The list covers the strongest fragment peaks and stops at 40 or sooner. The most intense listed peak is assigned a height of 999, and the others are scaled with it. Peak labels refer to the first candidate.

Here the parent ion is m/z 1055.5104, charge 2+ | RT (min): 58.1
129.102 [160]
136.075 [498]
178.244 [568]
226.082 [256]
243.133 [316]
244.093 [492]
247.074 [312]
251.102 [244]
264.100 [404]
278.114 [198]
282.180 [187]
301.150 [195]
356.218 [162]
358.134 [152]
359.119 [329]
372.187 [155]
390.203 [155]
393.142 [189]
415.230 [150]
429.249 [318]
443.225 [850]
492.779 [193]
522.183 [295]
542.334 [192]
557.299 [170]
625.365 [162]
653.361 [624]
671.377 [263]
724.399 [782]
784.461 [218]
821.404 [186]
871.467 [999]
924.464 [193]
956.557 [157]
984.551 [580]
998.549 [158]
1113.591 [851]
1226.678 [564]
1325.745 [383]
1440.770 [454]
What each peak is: 264.100 y2 +NM, 393.142 y3 +E, 301.150 b3 +KGD, 372.187 b4 +A, 443.225 b5 +A, 653.361 b7 +PI, 724.399 b8 +A, 871.467 b9 +F, 984.551 b10 +I, 492.779 b10(2+), 1113.591 b11 +E, 557.299 b11(2+), 1226.678 b12 +L, 1325.745 b13 +V, 1440.770 b14 +D, 247.074 y2-17, 415.230 a5, 625.365 a7, 956.557 a10, 226.082 internal NE-18, 243.133 internal IE, 244.093 internal NE, 278.114 internal YN, 282.180 internal API, 356.218 internal IEL, 358.134 internal NEN, 390.203 internal FIE, 429.249 internal PIAF, 522.183 internal DYNE, 542.334 internal PIAFI, 671.377 internal PIAFIE, 136.075 imm. Y
Best candidate: KGDAAPIAFIELVDYNENM (confidence 99%)
Modifications: none
Molecular formula: C94H144N22O31S
Calculated monoisotopic mass: 2109.0089 Da
Mass error: -1.2 ppm
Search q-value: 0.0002
Protein: Large ribosomal subunit protein bL17 (rplQ, A0A2D3L617)
Protein's organism: Prevotella intermedia
Specificity: one end was not made by the enzyme

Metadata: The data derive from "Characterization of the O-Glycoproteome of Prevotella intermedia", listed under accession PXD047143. Taxonomy: Prevotella intermedia ATCC 25611 = DSM 20706. The digest was prepared with trypsin. Measured on Orbitrap Fusion Lumos.